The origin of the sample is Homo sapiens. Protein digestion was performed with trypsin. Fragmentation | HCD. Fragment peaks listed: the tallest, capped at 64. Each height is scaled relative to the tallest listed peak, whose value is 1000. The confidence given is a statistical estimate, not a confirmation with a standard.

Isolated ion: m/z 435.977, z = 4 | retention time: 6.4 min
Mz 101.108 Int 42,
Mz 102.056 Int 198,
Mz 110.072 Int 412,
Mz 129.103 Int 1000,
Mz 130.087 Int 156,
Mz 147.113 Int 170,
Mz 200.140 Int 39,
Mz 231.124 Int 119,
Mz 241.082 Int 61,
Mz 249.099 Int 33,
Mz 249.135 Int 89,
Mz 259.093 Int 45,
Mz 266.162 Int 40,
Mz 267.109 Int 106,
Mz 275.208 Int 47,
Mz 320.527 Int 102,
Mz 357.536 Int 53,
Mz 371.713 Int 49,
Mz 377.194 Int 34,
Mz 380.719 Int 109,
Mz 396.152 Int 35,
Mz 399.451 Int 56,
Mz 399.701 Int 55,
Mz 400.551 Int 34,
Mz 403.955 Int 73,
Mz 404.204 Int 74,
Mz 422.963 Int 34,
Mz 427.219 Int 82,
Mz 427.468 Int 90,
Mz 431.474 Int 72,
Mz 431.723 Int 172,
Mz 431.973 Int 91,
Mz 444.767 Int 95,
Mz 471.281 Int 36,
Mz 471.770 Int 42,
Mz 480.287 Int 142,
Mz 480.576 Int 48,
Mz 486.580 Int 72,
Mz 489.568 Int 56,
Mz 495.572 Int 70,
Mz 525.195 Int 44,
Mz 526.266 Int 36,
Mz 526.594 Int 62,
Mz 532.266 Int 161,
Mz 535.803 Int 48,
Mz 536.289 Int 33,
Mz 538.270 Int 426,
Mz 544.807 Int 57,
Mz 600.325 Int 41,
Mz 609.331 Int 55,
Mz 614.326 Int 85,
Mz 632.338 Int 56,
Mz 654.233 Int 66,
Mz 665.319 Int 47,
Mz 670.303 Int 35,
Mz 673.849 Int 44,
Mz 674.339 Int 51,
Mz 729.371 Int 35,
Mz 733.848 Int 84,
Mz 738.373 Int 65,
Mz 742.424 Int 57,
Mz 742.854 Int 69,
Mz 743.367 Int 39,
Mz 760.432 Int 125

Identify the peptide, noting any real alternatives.
- KHEEEEAKAEREKK	99%

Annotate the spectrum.
y1-H2O (129.103); y13³⁺ (538.270); Imm-H (110.072); Imm-E (102.056); precursor-NH3⁴⁺ (431.723); y1 (147.113); b13³⁺ (532.266); y1-NH3 (130.087); y8²⁺ (480.287); y6 (760.432); y6²⁺ (380.719); internal-HE (267.109); y8³⁺ (320.527); y7²⁺ (444.767); precursor-NH3⁴⁺ 13C (431.973); b2-NH3 (249.135); b12²⁺ (733.848); y13⁴⁺ 13C (404.204); y13⁴⁺ (403.955); precursor-H2O⁴⁺ (431.474); y12²⁺ (738.373); internal-EE-H2O (241.082); y9²⁺ (544.807); y6-H2O (742.424); b12³⁺ (489.568); y10²⁺ (609.331); y6-H2O²⁺ (371.713); y9-H2O²⁺ (535.803); y2 (275.208); internal-EE (259.093); internal-HEEE (525.195); y11²⁺ (673.849); a1 (101.108); y8-NH3²⁺ (471.770); y10-H2O²⁺ (600.325); b2 (266.162); internal-AK (200.140); y8-H2O²⁺ (471.281); internal-HEE (396.152); y12-H2O²⁺ (729.371); b3-H2O (377.194); internal-HE-H2O (249.099); y9-NH3²⁺ (536.289)